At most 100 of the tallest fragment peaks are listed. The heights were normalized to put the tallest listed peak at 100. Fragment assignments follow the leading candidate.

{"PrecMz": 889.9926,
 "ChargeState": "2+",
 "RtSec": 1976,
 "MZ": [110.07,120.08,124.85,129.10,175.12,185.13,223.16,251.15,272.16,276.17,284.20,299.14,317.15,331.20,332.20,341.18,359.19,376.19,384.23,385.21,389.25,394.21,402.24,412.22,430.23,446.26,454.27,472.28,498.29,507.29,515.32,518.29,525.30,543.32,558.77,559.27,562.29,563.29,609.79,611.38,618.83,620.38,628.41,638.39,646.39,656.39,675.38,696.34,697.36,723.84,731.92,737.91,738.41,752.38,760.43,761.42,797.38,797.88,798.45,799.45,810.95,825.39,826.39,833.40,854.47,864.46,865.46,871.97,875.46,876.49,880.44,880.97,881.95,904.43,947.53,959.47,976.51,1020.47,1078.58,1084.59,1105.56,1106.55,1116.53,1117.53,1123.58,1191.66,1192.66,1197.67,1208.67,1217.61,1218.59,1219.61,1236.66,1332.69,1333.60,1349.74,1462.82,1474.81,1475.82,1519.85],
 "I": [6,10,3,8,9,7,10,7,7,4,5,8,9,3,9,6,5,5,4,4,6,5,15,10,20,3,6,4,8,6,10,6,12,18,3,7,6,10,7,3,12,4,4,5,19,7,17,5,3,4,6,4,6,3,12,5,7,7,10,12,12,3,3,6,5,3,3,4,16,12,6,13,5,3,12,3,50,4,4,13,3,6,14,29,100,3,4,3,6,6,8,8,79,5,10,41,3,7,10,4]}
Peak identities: 175.12 y1 | 276.17 y2 | 389.25 y3 | 518.29 y4 | 646.39 y5 | 761.42 y6 | 875.46 y7 | 976.51 y8 | 1123.58 y9 | 562.29 y9²⁺ | 1236.66 y10 | 618.83 y10²⁺ | 1349.74 y11 | 675.38 y11²⁺ | 1462.82 y12 | 731.92 y12²⁺ | 1519.85 y13 | 760.43 y13²⁺ | 810.95 y14²⁺ | 854.47 y15²⁺ | 317.15 b4 | 430.23 b5 | 543.32 b6 | 656.39 b7 | 1105.56 y9-H2O | 1106.55 y9-NH3 | 299.14 b4-H2O | 412.22 b5-H2O | 525.30 b6-H2O | 638.39 b7-H2O | 402.24 a5 | 515.32 a6 | 628.41 a7 | 272.16 internal-TGL | 284.20 internal-GLL | 359.19 internal-STGL | 472.28 internal-KELT | 120.08 Imm-F
First choice: ASTGLLLFTNDKELTR
Posterior probability: 99%
Chemical formula: C78H131N21O26
Monoisotopic mass: 1777.9574 Da
Matched intensity: 59%
Bonds covered: 15 of 15
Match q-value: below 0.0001
Taxon: Cellulophaga lytica
Measured neutral mass: 1777.971 Da
Order not shown by the fragments: none

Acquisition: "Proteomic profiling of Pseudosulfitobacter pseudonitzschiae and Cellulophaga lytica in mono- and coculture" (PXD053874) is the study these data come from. Organisms in this study: Cellulophaga lytica and Pseudosulfitobacter pseudonitzschiae. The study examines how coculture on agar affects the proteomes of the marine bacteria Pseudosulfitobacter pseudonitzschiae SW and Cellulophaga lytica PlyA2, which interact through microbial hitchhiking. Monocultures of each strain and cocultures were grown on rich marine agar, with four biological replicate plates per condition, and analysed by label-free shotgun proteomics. Experimental condition: material: cells from agar colonies; medium: RMAR agar (1.2% agar). The sample was digested using trypsin. Fragmentation: HCD; instrument: Orbitrap Exploris 480.